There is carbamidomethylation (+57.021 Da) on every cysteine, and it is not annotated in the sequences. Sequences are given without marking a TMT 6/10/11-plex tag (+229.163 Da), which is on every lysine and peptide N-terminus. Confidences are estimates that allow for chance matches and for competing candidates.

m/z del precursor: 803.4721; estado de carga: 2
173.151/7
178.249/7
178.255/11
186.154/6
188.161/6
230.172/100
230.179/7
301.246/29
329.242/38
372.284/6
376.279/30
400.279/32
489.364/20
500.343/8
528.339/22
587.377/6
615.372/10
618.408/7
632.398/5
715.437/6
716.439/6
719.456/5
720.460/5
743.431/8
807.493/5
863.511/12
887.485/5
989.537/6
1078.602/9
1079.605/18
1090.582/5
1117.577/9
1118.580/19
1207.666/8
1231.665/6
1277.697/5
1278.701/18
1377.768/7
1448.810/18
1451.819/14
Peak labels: y1 +K 376.279 | y2 +I 489.364 | y3 +E 618.408 | y4 +T 719.456 | y6 +GS 863.511 | y8 +SQ 1078.602 | y10 +AQ 1277.697 | b1 +V 329.242 | b2 +A 400.279 | b3 +Q 528.339 | b4 +S 615.372 | b5 +Q 743.431 | b7 +GS 887.485 | b9 +TE 1117.577 | a1 301.246 | a2 372.284 | a3 500.343 | a4 587.377 | a5 715.437 | cleaved tag 230.172
First choice: VAQSQGSTEIK
Estimated probability: 99%
Calculated mass: 1604.9139 Da
Explained intensity: 67%
Bond coverage: 9 of 10
From protein: NADH-quinone oxidoreductase subunit N (nuoN, B8FRJ7)
Residues: 363-373
Taxon: Desulfitobacterium hafniense
Stretches of unproven order: G6-S7

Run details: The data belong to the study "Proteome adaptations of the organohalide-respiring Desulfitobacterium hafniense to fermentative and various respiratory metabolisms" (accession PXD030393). Derived from Desulfitobacterium hafniense DCB-2. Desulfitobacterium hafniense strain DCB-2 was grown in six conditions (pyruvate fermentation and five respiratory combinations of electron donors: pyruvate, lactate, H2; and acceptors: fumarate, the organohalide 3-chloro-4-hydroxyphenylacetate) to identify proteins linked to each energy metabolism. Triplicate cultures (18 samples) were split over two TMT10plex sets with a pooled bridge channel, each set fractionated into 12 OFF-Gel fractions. Sample conditions: strain: DCB-2; material: cells; extract: OFF-Gel peptide fraction; fraction: 06. Protein digestion was performed with trypsin. The instrument in this experiment was Orbitrap Fusion Lumos; ions were fragmented by HCD.